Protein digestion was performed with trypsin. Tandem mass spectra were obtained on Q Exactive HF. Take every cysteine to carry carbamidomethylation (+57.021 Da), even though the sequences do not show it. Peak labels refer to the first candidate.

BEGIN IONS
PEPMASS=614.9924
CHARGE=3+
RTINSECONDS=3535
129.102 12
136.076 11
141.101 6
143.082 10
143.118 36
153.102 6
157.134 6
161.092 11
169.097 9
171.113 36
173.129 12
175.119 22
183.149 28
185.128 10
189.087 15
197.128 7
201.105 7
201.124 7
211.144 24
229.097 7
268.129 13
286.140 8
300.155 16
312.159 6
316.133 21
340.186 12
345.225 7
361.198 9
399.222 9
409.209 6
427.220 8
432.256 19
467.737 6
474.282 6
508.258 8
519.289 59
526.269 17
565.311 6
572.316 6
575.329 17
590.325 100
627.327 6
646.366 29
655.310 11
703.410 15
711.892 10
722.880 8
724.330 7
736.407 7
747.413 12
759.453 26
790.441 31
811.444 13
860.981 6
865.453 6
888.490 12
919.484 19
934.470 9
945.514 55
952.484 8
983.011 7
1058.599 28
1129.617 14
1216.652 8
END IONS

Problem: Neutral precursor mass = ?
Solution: The calculation (m/z − 1.00728) × 3 returns 1841.955 Da.

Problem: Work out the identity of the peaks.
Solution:
| m/z | ion |
|---|---|
| 590.33 | y6 |
| 519.29 | y5 |
| 790.44 | y8 |
| 175.12 | y1 |
| 316.13 | int. PMS |
| 919.48 | y9 |
| 432.26 | y4 |
| 526.27 | int. PMSPL |
| 703.41 | y7 |
| 1129.62 | y11 |
| 268.13 | b3-H2O |
| 340.19 | int. PLE |
| 655.31 | int. PMSPLE |
| 399.22 | b4 |
| 1216.65 | y12 |
| 427.22 | int. SPLE |
| 722.88 | y14^2 |
| 286.14 | b3 |
| 345.23 | y3 |
| 565.31 | y11^2 |
| 572.32 | y6-H2O |

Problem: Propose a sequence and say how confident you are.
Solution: ATP(+15.99)LPMSPLESLASSAVR
How sure: 0.90
Next best: ATPLPM(+15.99)SPLESLASSAVR [0.10]

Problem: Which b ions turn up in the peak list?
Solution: b3 and b4.

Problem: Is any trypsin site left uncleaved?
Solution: Missed sites: 0.